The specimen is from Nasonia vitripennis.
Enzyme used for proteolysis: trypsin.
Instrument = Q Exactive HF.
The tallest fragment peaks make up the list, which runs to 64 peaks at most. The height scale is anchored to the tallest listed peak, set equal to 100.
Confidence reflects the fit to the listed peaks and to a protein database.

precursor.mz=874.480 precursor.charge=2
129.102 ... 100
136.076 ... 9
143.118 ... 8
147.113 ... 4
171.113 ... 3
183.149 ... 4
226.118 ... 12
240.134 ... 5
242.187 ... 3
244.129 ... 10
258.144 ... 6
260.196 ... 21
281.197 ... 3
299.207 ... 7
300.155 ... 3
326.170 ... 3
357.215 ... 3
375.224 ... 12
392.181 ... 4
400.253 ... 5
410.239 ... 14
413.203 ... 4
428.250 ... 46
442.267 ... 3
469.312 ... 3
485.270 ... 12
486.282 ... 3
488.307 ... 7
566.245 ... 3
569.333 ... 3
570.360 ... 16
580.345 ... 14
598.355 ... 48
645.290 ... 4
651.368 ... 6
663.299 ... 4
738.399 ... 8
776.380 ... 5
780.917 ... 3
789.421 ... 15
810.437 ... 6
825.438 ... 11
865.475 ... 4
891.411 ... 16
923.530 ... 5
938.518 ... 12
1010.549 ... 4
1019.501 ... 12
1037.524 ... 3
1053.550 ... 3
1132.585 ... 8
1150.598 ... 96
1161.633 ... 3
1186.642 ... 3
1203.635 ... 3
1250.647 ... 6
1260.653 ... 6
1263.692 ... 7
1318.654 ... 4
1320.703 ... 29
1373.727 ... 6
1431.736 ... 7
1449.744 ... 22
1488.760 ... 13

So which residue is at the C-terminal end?
The residue is leucine or isoleucine (L/I).

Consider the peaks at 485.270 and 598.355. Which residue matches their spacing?
A residue mass of 113.084, that of leucine or isoleucine (L/I), matches the observed gap of 113.085.

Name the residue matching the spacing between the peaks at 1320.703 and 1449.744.
A residue mass of 129.043, that of glutamate (E), matches the observed gap of 129.041.

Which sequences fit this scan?
GLKEGLPDLSSYLDKL
Estimated confidence: 99%
Other possibilities: none found

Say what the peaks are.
{"136.076": "Y immonium", "143.118": "a2", "171.113": "b2", "240.134": "KE-H2O internal", "242.187": "y2-H2O", "244.129": "DK internal", "258.144": "KE internal", "260.196": "y2", "281.197": "b3-H2O", "299.207": "b3", "300.155": "EGL internal", "326.170": "LPD internal", "357.215": "y3-H2O", "375.224": "y3", "392.181": "YLD internal", "400.253": "a4", "410.239": "b4-H2O", "413.203": "PDLS internal", "428.250": "b4", "485.270": "b5", "488.307": "y4", "570.360": "a6", "580.345": "b6-H2O", "598.355": "b6", "651.368": "y5", "663.299": "PDLSSY internal", "738.399": "y6", "780.917": "y14-NH3++", "789.421": "y14++", "810.437": "b8", "825.438": "y7", "865.475": "parent-H2O++", "923.530": "b9", "938.518": "y8", "1010.549": "b10", "1053.550": "y9", "1132.585": "y10-H2O", "1150.598": "y10", "1260.653": "b12", "1263.692": "y11", "1320.703": "y12", "1373.727": "b13", "1431.736": "y13-H2O", "1449.744": "y13", "1488.760": "b14"}

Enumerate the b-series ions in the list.
b2, b3, b4, b5, b6, b8, b9, b10, b12, b13 and b14.

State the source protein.
Tr-type G domain-containing protein (A0A7M7G7I0), residues 829 to 844.